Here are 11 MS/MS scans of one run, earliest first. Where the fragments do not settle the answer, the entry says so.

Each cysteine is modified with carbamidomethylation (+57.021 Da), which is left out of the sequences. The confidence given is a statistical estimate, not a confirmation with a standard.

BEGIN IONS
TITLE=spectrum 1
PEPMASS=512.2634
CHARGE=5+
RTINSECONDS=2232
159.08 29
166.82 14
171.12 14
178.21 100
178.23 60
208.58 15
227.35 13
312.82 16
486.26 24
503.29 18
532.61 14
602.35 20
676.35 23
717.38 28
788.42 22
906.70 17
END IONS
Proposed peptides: {"SAAAVK[+114.0429]NEKEQKNQEADVQEVK": "20%", "SAAAVKNEK[+114.0429]EQKNQEADVQEVK": "20%", "SAAAVKNEKEQK[+114.0429]NQEADVQEVK": "20%"}
The site of the modification is ambiguous.
Fragment annotation (top candidate): b2+ = 159.08, y4-NH3+ = 486.26, y4+ = 503.29, y5+ = 602.35, y6+ = 717.38, y7+ = 788.42

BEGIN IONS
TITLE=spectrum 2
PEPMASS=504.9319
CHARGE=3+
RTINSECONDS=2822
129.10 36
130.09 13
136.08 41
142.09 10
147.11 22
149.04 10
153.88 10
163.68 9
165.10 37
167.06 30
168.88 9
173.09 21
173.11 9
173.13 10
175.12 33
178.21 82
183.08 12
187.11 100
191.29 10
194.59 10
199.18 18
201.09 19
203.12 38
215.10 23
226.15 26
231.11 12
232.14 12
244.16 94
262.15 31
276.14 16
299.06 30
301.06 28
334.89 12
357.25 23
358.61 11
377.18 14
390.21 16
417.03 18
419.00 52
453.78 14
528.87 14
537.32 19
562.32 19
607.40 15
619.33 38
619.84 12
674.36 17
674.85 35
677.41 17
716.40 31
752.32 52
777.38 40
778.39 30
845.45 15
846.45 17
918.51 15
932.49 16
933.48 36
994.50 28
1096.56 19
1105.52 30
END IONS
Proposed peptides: {"FQDTDGK[+114.0429]HLLPK": "99%"}
Theoretical neutral mass: 1511.7732 Da
Bond coverage: 5 of 11
From protein: 6-phosphogluconate dehydrogenase, decarboxylating (PGD, P52209)
Fragment annotation: y1-H2O+ = 129.10, y1-NH3+ = 130.09, y1+ = 147.11, y2-H2O+ = 226.15, y2+ = 244.16, b2+ = 276.14, y3+ = 357.25, y7++ = 453.78, y10++ = 619.33, y11-NH3++ = 674.85

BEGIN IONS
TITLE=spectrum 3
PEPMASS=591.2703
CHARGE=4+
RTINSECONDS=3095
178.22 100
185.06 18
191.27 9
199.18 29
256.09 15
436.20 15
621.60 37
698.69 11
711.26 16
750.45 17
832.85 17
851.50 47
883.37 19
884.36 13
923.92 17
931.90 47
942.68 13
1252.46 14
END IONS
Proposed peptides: {"ILDSAPTGIK[+114.0429]HDGTMCDTCR": "90%"}
Theoretical neutral mass: 2361.0511 Da
Bond coverage: 6 of 19
From protein: E3 ubiquitin-protein ligase MIB1 (MIB1, Q86YT6)
Fragment annotation: a2+ = 199.18, y3+ = 436.20, y15+++ = 621.60, y5+ = 711.26, y13++ = 832.85, y14++ = 883.37, y15++ = 931.90, y10+ = 1252.46

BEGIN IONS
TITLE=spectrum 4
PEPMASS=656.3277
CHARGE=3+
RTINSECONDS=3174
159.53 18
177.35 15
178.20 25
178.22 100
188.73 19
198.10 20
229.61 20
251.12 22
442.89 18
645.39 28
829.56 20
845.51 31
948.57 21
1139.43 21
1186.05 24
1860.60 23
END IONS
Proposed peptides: {"GGVGK[+114.0429]TTCSCSLAVQLSK": "60%"}
Fragment annotation: y6+ = 645.39, y8+ = 845.51

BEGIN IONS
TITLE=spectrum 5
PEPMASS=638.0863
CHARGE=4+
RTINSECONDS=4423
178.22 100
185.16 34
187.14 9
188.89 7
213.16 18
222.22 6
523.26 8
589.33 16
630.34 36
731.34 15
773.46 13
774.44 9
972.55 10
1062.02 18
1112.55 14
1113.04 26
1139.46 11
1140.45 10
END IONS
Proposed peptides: {"IVITGDADIDHDQALAQAIK[+114.0429]EAK": "85%"}
Theoretical neutral mass: 2548.3133 Da
Bond coverage: 6 of 22
From protein: Band 4.1-like protein 3 (EPB41L3, Q9Y2J2)
Fragment annotation: a2+ = 185.16, b2+ = 213.16, y4+ = 589.33, y6+ = 773.46, y8+ = 972.55, y19++ = 1062.02, y20++ = 1112.55, y20++ iso1 = 1113.04

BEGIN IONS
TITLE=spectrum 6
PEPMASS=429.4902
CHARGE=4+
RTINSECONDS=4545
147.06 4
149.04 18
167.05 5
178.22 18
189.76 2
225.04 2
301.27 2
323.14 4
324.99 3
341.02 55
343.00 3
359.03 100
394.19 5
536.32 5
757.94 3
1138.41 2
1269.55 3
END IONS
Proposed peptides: {"NHAAPFSK[+114.0429]VLTFLR": "60%"}
Fragment annotation: b3+ = 323.14, b4+ = 394.19, y4+ = 536.32

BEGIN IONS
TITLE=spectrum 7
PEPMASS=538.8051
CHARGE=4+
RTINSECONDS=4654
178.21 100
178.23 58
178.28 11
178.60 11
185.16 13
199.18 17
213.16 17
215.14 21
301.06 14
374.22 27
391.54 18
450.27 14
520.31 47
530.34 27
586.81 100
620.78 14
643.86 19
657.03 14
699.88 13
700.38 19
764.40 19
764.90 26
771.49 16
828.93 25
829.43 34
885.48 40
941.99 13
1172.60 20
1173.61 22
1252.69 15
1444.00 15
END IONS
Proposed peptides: {"GIVLLEELLPK[+114.0429]GSKEEQR": "50%", "GIVLLEELLPKGSK[+114.0429]EEQR": "35%"}
The site of the modification is ambiguous.
From protein: Mitochondrial fission 1 protein (FIS1, Q9Y3D6)
Fragment annotation (top candidate): y9+++ = 391.54, y9++ = 586.81, y11++ = 699.88, y11++ iso1 = 700.38, y12++ = 764.40, y12++ iso1 = 764.90, y13++ = 828.93, y13++ iso1 = 829.43, y14++ = 885.48, y9+ = 1172.60, y9+ iso1 = 1173.61

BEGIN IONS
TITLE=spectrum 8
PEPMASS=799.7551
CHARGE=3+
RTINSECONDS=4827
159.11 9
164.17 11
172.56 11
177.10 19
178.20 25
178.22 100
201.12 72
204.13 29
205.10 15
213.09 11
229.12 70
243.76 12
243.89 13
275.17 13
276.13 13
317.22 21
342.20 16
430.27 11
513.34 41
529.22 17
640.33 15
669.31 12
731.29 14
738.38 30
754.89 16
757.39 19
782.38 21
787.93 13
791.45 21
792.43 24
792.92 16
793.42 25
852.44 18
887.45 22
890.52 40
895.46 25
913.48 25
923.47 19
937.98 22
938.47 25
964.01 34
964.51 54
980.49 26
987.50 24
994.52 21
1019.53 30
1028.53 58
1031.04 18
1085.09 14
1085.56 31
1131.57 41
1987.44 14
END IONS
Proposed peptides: {"DLIETK[+114.0429]AEEHNIVFMPVIGK": "90%"}
Theoretical neutral mass: 2396.2410 Da
Bond coverage: 9 of 19
From protein: Tuftelin-interacting protein 11 (TFIP11, Q9UBB9)
Fragment annotation: y3++ = 159.11, a2+ = 201.12, y2+ = 204.13, b2+ = 229.12, y3+ = 317.22, b3+ = 342.20, y5+ = 513.34, y7+ = 791.45, y8+ = 890.52, y15++ = 913.48, y16++ = 964.01, y16++ iso1 = 964.51, y17-H2O++ = 1019.53, y17++ = 1028.53, y18++ = 1085.09

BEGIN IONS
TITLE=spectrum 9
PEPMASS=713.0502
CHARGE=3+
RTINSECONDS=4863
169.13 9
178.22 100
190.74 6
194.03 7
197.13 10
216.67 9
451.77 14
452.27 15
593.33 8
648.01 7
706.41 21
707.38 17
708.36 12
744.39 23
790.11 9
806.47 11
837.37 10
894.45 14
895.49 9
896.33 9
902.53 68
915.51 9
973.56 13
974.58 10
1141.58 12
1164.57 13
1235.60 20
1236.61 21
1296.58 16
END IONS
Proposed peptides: {"KGPEFTK[+114.0429]DFAPVIVEAFK": "35%", "K[+114.0429]GPEFTKDFAPVIVEAFK": "25%"}
The site of the modification is ambiguous.
Fragment annotation (top candidate): y8++ = 451.77, y8++ iso1 = 452.27, y5+ = 593.33, y6+ = 706.41, p-NH3+++ = 707.38, y8+ = 902.53, y9+ = 973.56, b9+ = 1164.57, b10+ = 1235.60

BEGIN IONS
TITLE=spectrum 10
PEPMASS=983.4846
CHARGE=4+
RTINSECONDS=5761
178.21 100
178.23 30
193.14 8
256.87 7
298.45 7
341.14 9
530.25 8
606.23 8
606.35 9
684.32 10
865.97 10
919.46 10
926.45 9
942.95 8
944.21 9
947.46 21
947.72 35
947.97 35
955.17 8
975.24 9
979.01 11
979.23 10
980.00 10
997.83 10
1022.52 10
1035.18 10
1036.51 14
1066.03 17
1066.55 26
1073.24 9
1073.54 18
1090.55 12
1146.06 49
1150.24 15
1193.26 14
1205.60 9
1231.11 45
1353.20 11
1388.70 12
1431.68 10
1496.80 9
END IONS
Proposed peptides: {"GSPNETELIESAK[+114.0429]GICSSDILVQDRVQGYFASFAK": "60%"}
Fragment annotation: int(PNE) = 341.14, int(ESAK[+114.0429]) = 530.25, int(PNETEL) = 684.32, y33++++ = 947.46, y33++++ iso1 = 947.72, y33++++ iso2 = 947.97, y17++ = 979.01, p-NH3++++ = 979.23, y18++ = 1022.52, y27+++ = 1035.18, y19++ = 1066.03, y20++ = 1146.06, y22++ = 1231.11, y12+ = 1388.70

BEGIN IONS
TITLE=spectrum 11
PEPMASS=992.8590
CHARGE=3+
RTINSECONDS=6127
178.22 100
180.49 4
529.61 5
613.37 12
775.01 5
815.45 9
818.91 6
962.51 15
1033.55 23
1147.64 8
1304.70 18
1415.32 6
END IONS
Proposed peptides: {"LASK[+114.0429]GTGAGEFQGQLLGTIAFMAPEVLR": "60%"}
Fragment annotation: y5+ = 613.37, y7+ = 815.45, y8+ = 962.51, y9+ = 1033.55, y12+ = 1304.70

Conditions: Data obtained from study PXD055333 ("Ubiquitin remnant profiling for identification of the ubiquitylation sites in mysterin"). Sample species: Homo sapiens. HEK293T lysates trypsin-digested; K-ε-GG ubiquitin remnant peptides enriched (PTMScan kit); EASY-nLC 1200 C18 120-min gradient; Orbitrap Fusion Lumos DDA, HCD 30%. Conditions of this sample: strain: HEK293T; material: cells; genotype: mysterin ATPase mutant (K2426A/K2775A) overexpression; extract: K-ε-GG ubiquitin remnant peptide enrichment. Enzyme: trypsin. Instrument: Orbitrap Fusion Lumos (fragmentation by HCD).